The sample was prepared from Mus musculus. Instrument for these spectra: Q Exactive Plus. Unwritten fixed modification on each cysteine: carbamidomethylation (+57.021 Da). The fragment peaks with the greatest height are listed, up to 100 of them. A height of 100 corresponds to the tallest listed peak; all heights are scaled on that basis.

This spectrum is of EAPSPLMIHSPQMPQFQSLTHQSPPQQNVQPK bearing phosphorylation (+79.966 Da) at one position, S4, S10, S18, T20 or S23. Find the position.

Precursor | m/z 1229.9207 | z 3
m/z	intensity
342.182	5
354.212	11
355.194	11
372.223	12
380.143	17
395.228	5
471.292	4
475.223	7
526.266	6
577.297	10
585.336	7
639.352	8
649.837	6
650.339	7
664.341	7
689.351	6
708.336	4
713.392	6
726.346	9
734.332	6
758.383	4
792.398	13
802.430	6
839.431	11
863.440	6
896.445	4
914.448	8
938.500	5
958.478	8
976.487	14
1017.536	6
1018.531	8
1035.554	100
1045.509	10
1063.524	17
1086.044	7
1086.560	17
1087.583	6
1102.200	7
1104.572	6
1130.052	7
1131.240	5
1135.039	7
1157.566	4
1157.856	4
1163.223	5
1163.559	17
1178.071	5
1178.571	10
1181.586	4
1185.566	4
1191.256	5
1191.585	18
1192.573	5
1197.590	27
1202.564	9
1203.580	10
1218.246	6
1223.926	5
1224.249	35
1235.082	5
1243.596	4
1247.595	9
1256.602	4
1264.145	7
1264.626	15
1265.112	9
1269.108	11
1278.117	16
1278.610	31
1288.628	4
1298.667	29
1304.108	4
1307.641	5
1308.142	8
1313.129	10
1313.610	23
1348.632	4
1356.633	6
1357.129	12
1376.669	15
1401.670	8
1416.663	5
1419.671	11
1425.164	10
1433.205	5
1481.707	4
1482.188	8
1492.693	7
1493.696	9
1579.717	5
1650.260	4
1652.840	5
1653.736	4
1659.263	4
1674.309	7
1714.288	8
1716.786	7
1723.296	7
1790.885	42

It sits on S23: EAPSPLMIHSPQMPQFQSLTHQS(ph)PPQQNVQPK. Evidence: y12++ at 734.332, y10 at 1202.564 and b22++ at 1243.596. Fits S23. Does not fit T20. S23 fits y12++ at 734.332, y10 at 1202.564 and b22++ at 1243.596; the alternative, S18, fails to. On the basis of b10 at 1063.524, y22++ at 1313.129 and b13 at 1419.671, the site that fits is S23, not S10.

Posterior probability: 0.99
Peaks accounted for: {"372.223": "y3", "471.292": "y4", "585.336": "y5", "713.392": "y6", "938.500": "y8", "1035.554": "y9", "1202.564": "y10", "734.332": "y12++", "1135.039": "y19++", "1313.129": "y22++", "1356.633": "y23++", "1425.164": "y24++", "1481.707": "y25++", "1163.223": "y30+++", "726.346": "b7", "839.431": "b8", "976.487": "b9", "1063.524": "b10", "1288.628": "b12", "1419.671": "b13", "1243.596": "b22++", "354.212": "y3-H2O", "355.194": "y3-NH3", "1018.531": "y9-NH3", "1104.572": "y10-H3PO4", "1086.044": "y19-H3PO4++", "1264.145": "y22-H3PO4++", "1304.108": "y22-H2O++", "1307.641": "y23-H3PO4++", "1416.663": "y24-NH3++", "577.297": "b6-H2O", "708.336": "b7-H2O", "958.478": "b9-H2O", "1045.509": "b10-H2O", "1401.670": "b13-H2O", "1235.082": "b22-NH3++", "1278.117": "b23-H3PO4++", "1650.260": "b29-NH3++", "1714.288": "b30-NH3++", "1223.926": "precursor-H2O+++", "1224.249": "precursor-NH3+++", "342.182": "int(PLM)", "395.228": "int(PSPL)", "526.266": "int(PSPLM)", "639.352": "int(PSPLMI)", "664.341": "int(PPQQNV)", "1086.560": "y19-H3PO4++ M+1", "1163.559": "y30+++ M+1", "1203.580": "y10 M+1", "1264.626": "y22-H3PO4++ M+1", "1265.112": "y22-H3PO4++ M+2", "1278.610": "b23-H3PO4++ M+1", "1308.142": "y23-H3PO4++ M+1", "1313.610": "y22++ M+1", "1357.129": "y23++ M+1", "1482.188": "y25++ M+1"}